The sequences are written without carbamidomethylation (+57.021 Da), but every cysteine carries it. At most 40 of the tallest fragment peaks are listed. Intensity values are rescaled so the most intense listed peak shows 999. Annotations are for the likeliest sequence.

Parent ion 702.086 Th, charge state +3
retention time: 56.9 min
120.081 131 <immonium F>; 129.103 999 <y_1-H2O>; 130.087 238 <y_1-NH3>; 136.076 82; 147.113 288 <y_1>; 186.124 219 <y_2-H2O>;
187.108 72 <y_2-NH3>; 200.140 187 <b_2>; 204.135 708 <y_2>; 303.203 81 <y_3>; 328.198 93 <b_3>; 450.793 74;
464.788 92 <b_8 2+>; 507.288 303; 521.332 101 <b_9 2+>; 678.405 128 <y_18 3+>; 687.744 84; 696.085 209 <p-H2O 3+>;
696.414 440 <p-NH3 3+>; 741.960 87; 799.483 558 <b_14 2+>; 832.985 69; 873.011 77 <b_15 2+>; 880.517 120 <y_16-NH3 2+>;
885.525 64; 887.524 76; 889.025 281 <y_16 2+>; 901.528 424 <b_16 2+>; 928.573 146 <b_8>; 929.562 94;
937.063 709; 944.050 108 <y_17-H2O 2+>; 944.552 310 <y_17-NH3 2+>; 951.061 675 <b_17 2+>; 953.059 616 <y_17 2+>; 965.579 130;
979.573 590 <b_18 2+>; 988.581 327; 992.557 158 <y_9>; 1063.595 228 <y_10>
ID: AKQLLRFAIATLRDFGVGK, probability 99%
Modified residues: none
Formula: C97H162N28O24
Calculated mass: 2103.2317 Da
Matched intensity: 80%
Source protein: Cytochrome P450 2A7 (CYP2A7, P20853)
Protein positions: 124-142

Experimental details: Source organism: Homo sapiens. Proteolysis: trypsin. Spectra were acquired by HCD fragmentation.